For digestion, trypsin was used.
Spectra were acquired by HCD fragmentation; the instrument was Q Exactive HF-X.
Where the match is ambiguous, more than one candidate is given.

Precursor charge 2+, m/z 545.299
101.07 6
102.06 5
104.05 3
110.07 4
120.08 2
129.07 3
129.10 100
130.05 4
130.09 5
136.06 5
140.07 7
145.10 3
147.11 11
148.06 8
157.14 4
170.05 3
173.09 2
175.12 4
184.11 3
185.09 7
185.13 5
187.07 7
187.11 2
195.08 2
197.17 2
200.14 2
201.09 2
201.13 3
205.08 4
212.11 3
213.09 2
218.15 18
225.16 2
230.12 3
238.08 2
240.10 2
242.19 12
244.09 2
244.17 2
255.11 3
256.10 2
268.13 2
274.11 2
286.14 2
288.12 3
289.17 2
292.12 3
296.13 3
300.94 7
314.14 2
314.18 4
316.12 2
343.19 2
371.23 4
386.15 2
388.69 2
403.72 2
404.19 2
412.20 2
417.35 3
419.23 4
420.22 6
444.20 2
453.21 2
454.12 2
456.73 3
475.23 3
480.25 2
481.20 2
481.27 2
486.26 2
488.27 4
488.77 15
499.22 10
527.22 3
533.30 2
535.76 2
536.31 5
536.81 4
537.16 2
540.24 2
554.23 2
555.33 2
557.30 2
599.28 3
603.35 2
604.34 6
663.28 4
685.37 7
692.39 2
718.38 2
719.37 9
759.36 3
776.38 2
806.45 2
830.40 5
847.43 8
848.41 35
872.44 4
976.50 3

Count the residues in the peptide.
Length: 10 residues.

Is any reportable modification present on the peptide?
Yes. Present: deamidation on N8.

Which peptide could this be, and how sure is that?
LKEDAISN(deam)AK (very strong, 98%)

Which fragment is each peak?
102.06 = Imm-E; 129.10 = y1-H2O; 130.09 = y1-NH3; 147.11 = y1; 200.14 = y2-H2O; 201.13 = y2-NH3; 218.15 = y2; 225.16 = b2-NH3; 242.19 = b2; 256.10 = internal-SN(deam)A-H2O; 274.11 = internal-SN(deam)A; 316.12 = internal-EDA; 371.23 = b3; 420.22 = y4; 486.26 = b4; 533.30 = y5; 557.30 = b5; 604.34 = y6; 719.37 = y7; 830.40 = y8-H2O; 848.41 = y8; 872.44 = b8